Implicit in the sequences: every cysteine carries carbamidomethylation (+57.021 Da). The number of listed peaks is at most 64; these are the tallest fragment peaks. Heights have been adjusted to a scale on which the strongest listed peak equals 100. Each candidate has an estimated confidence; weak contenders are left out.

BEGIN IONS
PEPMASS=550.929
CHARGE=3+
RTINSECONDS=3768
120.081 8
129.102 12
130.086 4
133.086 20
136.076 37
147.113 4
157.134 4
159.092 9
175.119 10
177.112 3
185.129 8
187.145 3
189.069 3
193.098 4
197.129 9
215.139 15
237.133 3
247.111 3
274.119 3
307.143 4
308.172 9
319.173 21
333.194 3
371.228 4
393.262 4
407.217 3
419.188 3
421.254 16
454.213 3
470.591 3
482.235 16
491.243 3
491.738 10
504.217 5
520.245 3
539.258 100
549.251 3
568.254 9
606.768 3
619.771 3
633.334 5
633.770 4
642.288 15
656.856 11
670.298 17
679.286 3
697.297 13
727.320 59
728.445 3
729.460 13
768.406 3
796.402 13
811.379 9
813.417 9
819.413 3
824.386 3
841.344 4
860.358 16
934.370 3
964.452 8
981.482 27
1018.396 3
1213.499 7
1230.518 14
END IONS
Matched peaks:
  175.119 y1 +R
  319.173 y3 +GS
  482.235 y4 +Y
  539.258 y5 +G
  670.298 y6 +M
  727.320 y7 +G
  1230.518 y11
  185.129 b2 +IA
  421.254 b4 +VH
  633.334 b6 +PD
  796.402 b7 +Y
  981.482 b9 +QG
  491.243 b9²⁺
  419.188 y8-H2O²⁺
  1213.499 y11-NH3
  964.452 b9-NH3
  157.134 a2
  393.262 a4
  768.406 a7
  189.069 int(GM)
  237.133 int(VH)
  308.172 int(AVH)
  136.076 Imm-Y
Proposed peptides: {"IAVHPDYQGMGYGSR": "99%"}
Modifications: none
Bond coverage: 10 of 14
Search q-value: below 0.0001
Organism: Mus musculus
Precursor neutral mass: 1649.765 Da
Residues whose order the peaks leave open: I1-A2, V3-H4, P5-D6, G13-S14

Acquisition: Origin (species): Mus musculus. Recorded for this sample: strain: EMT6; tumor type: breast cancer; extract: membrane-enriched fraction. The enzyme used for digestion was trypsin. For these measurements the instrument was Q Exactive and fragmentation was done by HCD.